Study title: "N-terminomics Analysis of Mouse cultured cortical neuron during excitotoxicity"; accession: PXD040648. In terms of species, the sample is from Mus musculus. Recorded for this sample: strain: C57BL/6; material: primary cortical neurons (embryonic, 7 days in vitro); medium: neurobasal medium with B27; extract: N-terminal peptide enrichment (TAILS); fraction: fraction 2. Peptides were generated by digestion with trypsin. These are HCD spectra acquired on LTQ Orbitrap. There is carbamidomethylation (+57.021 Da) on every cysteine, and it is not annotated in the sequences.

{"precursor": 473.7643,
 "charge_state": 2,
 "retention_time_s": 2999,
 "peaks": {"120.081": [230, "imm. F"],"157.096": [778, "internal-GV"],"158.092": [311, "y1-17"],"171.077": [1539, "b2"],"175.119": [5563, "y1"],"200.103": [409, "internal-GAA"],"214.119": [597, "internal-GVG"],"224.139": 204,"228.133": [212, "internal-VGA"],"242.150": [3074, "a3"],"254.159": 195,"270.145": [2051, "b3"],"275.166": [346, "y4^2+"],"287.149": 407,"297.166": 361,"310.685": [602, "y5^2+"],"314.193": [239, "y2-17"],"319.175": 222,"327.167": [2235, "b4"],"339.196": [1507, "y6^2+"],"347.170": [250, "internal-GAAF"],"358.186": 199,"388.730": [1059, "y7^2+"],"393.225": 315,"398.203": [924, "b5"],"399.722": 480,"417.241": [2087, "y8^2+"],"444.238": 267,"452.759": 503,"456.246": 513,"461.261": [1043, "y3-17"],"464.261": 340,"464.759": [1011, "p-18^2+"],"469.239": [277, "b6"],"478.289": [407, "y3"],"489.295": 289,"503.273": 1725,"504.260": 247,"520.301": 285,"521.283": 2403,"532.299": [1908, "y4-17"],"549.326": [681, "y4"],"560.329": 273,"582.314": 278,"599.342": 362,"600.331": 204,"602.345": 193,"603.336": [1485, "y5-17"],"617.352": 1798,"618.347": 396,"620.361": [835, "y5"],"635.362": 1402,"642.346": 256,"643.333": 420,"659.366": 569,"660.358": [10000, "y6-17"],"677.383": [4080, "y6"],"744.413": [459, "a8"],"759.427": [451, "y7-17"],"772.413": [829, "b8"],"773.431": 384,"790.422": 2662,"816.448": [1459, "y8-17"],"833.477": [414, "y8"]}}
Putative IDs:
* (+42.01)-AGVGAAFRR (firm, 99%)
PTMs: acetylation on the N-terminus
Share of listed intensity explained: 73%
Protein match: Transmembrane protein 256 (Tmem256, Q5F285)
Protein's organism: Mus musculus
Neutral mass: 945.514 Da
Residues the ladder does not order: F7-R8